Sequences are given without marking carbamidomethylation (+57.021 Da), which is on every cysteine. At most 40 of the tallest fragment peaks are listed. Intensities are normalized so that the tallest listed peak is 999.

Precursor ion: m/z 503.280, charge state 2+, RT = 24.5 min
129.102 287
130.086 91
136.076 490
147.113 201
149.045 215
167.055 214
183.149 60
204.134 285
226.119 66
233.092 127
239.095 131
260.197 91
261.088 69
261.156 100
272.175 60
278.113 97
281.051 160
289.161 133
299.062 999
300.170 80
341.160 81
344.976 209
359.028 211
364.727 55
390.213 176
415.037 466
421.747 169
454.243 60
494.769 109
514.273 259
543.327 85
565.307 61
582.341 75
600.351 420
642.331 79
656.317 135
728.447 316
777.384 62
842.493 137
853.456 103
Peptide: YNKGPWLK, secure
PTMs: none
Formula: C49H72N12O11
Explained intensity: 38%
Annotation: y(1) at 147.113 | y(2) at 260.197 | y(4) at 543.327 | y(5) at 600.351 | y(6) at 728.447 | y(6)++ at 364.727 | y(7) at 842.493 | y(7)++ at 421.747 | b(2) at 278.113 | y(1)-H2O at 129.102 | y(1)-NH3 at 130.086 | b(2)-NH3 at 261.088 | precursor-NH3++ at 494.769 | int. GPW at 341.160 | int. GPWL at 454.243 | Imm-Y at 136.076

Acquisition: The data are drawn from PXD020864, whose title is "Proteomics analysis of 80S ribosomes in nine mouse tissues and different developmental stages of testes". Taxon: Mus musculus. Experimental condition: material: kidney; time: adult; extract: 80S ribosome (monosome) proteins. Protein digestion was performed with trypsin. The measurements used Orbitrap Fusion Lumos as the mass spectrometer and HCD for fragmentation.